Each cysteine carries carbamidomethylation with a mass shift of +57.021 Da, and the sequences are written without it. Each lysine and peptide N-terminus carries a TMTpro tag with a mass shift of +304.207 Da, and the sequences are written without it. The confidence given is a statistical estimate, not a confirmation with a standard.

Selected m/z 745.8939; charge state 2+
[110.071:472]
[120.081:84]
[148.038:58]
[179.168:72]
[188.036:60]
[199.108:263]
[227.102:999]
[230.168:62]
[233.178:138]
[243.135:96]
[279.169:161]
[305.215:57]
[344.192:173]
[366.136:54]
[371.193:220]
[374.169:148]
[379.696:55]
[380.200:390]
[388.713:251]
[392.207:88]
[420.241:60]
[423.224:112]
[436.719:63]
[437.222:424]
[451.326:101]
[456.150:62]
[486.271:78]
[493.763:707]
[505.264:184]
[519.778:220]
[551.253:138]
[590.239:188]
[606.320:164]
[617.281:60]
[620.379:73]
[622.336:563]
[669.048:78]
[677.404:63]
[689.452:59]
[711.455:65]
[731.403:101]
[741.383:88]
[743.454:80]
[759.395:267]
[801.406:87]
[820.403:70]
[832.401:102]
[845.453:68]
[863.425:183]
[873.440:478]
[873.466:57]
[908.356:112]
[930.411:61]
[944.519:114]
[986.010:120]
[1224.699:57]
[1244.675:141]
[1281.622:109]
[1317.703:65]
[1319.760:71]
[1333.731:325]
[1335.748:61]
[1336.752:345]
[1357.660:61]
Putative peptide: DTTHNLPEFI
Assignment confidence: 98%
Calculated mass: 1489.7737 Da
Error: -0.3 ppm
Intensity explained: 36%
Species: Homo sapiens
Precursor neutral mass: 1489.773 Da
Order not fixed by the main ion series: P7-E8, F9-I10
Peak labels:
imm H: 110.071
imm F: 120.081
y2: 279.169
whole tag: 305.215
int PEF: 374.169
b1: 420.241
b5^2+: 437.222
b6^2+: 493.763
y4: 505.264
b3: 622.336
a4: 731.403
b4-H2O: 741.383
b4: 759.395
b5: 873.440

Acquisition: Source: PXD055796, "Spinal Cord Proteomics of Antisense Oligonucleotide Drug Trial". Sample source (organism): Homo sapiens. Post-mortem spinal cord tissue from C9orf72 ALS patients treated with the antisense oligonucleotide BIIB078, untreated C9orf72 ALS cases and controls was profiled by global proteomics to assess target engagement and proteome changes. Samples were TMT-multiplexed in two batches, each fractionated offline by high-pH reversed-phase chromatography. Sample conditions: run type: fraction series; material: spinal cord tissue; extract: high-pH reversed-phase peptide fraction; fraction: 57. Digest: trypsin. Acquisition details: instrument Orbitrap Astral, fragmentation HCD.